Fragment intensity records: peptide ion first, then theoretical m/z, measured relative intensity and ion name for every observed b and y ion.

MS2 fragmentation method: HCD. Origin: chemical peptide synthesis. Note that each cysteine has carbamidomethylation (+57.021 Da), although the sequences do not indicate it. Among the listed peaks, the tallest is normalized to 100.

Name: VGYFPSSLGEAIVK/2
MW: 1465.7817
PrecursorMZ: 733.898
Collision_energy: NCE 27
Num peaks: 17
147.113 2 y1
157.097 2 b2
246.181 2 y2
320.160 47 b3
430.302 3 y4
467.229 8 b4
500.787 28 y10^2
564.282 1 b5
574.322 22 y11^2
616.366 6 y6
729.451 3 y7
816.483 4 y8
903.515 8 y9
1000.567 100 y10
1147.636 11 y11
1310.699 1 y12
1367.721 2 y13

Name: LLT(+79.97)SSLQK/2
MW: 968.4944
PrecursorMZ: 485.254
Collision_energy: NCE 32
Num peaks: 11
147.113 55 y1
227.175 71 b2
275.171 36 y2
388.255 26 y3
408.189 17 b3
428.712 17 y7^2
475.287 40 y4
562.320 100 y5
582.253 3 b5
743.333 38 y6
856.418 21 y7

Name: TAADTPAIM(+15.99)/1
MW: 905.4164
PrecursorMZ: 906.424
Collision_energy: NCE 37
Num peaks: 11
166.053 77 y1
173.092 37 b2
244.129 13 b3
279.137 100 y2
350.174 14 y3
359.156 20 b4
447.227 86 y4
460.204 11 b5
548.275 3 y5
557.257 3 b6
628.294 3 b7

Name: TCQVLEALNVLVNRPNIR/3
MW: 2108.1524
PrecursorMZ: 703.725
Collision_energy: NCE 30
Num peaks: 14
175.119 3 y1
262.086 24 b2
390.144 21 b3
489.213 11 b4
491.301 2 y8^2
499.299 2 y4
597.857 5 y10^2
654.399 11 y11^2
655.400 3 y5
689.917 28 y12^2
754.439 51 y13^2
810.981 100 y14^2
860.515 61 y15^2
924.544 75 y16^2

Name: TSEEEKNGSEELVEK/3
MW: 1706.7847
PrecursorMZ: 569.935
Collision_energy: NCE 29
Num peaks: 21
147.113 30 y1
189.087 12 b2
276.155 61 y2
375.224 47 y3
409.680 4 b7^2
417.216 11 y7^2
438.191 23 b8^2
447.172 4 b4
488.308 47 y4
610.749 4 b11^2
617.350 88 y5
704.310 70 b6
746.393 100 y6
818.353 10 b7
833.425 48 y7
875.374 28 b8
890.447 50 y8
962.406 4 b9
1004.490 20 y9
1091.449 4 b10
1220.491 11 b11

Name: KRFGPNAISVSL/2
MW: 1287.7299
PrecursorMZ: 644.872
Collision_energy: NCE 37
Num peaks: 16
132.102 27 y1
219.134 100 y2
285.203 7 b2
318.202 4 y3
350.698 6 b6^2
386.217 47 b7^2
442.759 17 b8^2
486.275 29 b9^2
489.293 5 b4
535.809 4 b10^2
579.325 4 b11^2
700.389 19 b6
771.426 74 b7
884.510 46 b8
971.542 39 b9
1070.611 20 b10

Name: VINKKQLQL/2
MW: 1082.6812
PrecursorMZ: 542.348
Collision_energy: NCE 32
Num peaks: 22
132.102 7 y1
213.160 52 b2
260.160 16 y2
315.203 1 y5^2
327.203 11 b3
356.229 8 b6^2
373.245 4 y3
379.250 2 y6^2
412.771 6 b7^2
436.272 48 y7^2
455.298 4 b4
476.801 13 b8^2
492.814 51 y8^2
501.303 4 y4
583.393 6 b5
629.398 37 y5
711.451 17 b6
757.493 27 y6
824.535 22 b7
871.536 100 y7
952.594 2 b8
984.620 8 y8

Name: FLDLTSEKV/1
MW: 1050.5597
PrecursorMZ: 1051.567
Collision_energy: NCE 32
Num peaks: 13
246.181 27 y2
261.160 20 b2
375.224 9 y3
376.187 100 b3
462.256 40 y4
489.271 17 b4
563.304 39 y5
590.318 24 b5
676.388 29 y6
677.350 9 b6
791.415 20 y7
806.393 14 b7
934.488 9 b8

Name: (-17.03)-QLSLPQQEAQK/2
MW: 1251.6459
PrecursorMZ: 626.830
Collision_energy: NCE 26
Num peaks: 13
147.113 5 y1
225.123 1 b2
275.171 2 y2
312.155 10 b3
346.208 4 y3
414.714 80 y7^2
425.239 5 b4
471.256 7 y8^2
475.251 4 y4
603.310 6 y5
731.368 4 y6
828.421 100 y7
941.505 1 y8

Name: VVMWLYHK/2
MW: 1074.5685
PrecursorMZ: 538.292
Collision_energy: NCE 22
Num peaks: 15
147.113 7 y1
199.144 49 b2
284.172 4 y2
330.185 8 b3
439.223 43 y6^2
447.235 7 y3
488.757 17 y7^2
516.264 4 b4
560.319 11 y4
629.348 5 b5
746.398 27 y5
792.411 3 b6
877.439 100 y6
929.470 8 b7
976.507 7 y7

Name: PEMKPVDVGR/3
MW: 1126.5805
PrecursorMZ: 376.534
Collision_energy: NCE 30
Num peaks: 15
175.119 16 y1
227.103 23 b2
232.140 12 y2
292.149 7 b5^2
321.682 14 y6^2
331.209 52 y3
358.143 8 b3
385.730 8 y7^2
446.236 59 y4
451.250 2 y8^2
486.238 7 b4
515.771 3 y9^2
545.304 17 y5
642.357 100 y6
770.452 7 y7

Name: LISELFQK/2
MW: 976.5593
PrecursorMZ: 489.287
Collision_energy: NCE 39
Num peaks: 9
147.113 48 y1
227.175 38 b2
275.171 64 y2
422.240 72 y3
443.250 4 b4
535.324 44 y4
664.366 12 y5
751.398 100 y6
864.483 11 y7